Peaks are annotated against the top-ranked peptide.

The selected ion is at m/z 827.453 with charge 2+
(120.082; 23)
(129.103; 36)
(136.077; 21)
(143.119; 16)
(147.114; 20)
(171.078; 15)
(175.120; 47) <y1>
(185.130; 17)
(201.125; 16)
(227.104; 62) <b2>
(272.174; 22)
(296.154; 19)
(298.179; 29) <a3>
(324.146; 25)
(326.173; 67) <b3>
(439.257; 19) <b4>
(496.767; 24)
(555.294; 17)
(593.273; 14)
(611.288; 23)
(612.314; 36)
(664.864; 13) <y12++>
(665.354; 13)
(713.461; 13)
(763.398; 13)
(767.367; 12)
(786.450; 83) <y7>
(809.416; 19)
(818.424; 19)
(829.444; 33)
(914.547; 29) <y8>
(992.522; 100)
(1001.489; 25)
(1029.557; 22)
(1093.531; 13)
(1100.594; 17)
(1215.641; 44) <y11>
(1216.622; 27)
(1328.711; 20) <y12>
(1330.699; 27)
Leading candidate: (+27.99)-TPVIDADKPVSSQLR [fair]

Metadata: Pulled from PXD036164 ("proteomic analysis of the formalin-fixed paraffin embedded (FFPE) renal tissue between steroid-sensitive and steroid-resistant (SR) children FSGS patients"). The biological source of the sample is Homo sapiens. The sample: material: kidney biopsy, formalin-fixed paraffin-embedded; clinical group: focal segmental glomerulosclerosis (children). Proteins were cut into peptides with trypsin. Tandem mass spectra were obtained on Q Exactive HF by means of HCD fragmentation.